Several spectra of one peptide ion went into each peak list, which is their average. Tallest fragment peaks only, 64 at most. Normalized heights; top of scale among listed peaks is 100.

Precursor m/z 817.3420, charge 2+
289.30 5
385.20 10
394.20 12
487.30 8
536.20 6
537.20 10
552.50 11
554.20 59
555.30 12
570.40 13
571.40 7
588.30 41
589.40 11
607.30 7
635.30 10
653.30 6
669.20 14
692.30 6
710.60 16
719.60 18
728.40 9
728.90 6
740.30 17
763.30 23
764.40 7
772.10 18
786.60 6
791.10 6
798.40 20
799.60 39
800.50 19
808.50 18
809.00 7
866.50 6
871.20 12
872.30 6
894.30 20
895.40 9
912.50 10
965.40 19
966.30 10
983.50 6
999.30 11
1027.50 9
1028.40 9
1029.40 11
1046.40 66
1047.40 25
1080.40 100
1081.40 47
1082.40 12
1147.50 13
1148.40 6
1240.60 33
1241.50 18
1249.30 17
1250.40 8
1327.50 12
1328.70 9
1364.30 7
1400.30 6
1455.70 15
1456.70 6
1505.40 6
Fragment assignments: 394.20 [y3], 554.20 [y4], 669.20 [y5], 740.30 [y6], 871.20 [y7], 999.30 [y9], 1249.30 [y11], 1364.30 [y12], 385.20 [b3], 635.30 [b5], 692.30 [b6], 763.30 [b7], 894.30 [b8], 965.40 [b9], 1080.40 [b10], 1240.60 [b11], 1400.30 [b12], 536.20 [y4-H2O], 537.20 [y4-NH3], 607.30 [a5], 866.50 [a8], 808.50 [prec-H2O++], 555.30 [y4 M+1], 764.40 [b7 M+1], 872.30 [y7 M+1], 895.40 [b8 M+1], 966.30 [b9 M+1], 1081.40 [b10 M+1], 1241.50 [b11 M+1], 1250.40 [y11 M+1]
Peptide: LRDSYGAMADC(+57.02)C(+57.02)SK
Estimated confidence: near certain, 99%
Formula: C64H104N20O24S3
Theoretical neutral mass: 1632.6694 Da
Share of listed intensity explained: 53%
Backbone bonds with an ion: 10 of 13
From protein: Albumin (ALB, P19121)
Location: 107-120
Species: Gallus gallus

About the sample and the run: Derived from Gallus gallus. How were the ions fragmented? By CID. The fragment scans are low resolution (about ±0.5 m/z).